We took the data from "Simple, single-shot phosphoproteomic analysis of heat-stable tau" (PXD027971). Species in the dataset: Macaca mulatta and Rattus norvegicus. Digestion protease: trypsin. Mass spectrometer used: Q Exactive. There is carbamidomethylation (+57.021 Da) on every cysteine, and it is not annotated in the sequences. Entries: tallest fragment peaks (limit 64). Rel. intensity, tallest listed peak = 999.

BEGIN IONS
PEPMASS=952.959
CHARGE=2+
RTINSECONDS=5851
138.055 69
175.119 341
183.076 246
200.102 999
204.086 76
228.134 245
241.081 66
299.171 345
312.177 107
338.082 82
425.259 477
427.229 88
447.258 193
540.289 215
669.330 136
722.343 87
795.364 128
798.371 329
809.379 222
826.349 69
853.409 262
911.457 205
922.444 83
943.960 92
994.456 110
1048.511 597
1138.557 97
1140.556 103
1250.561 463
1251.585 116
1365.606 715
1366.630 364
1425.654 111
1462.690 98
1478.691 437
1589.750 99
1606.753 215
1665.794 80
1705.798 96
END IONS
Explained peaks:
mz,ion
175.119,y1 +R
312.177,y2 +H
425.259,y3 +I
540.289,y4 +D
669.330,y5 +E
798.371,y6 +E
911.457,y7 +L
1048.511,y8 +H
1250.561,y10 +SD
1478.691,y12 +LD
1606.753,y13 +Q
1705.798,y14 +V
853.409,y14^2
200.102,b2 +AQ
299.171,b3 +V
427.229,b4 +Q
994.456,b9
795.364,y13-NH3^2
183.076,b2-NH3
943.960,parent-H2O^2
228.134,int(QV)
Rank 1: AQVQLDSDHLEEDIHR - 99%
Modifications: none | Backbone bonds with an ion: 12 of 15 | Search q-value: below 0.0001 | Observed mass: 1903.903 Da | Stretches of unproven order: A1-Q2, L5-D6, S7-D8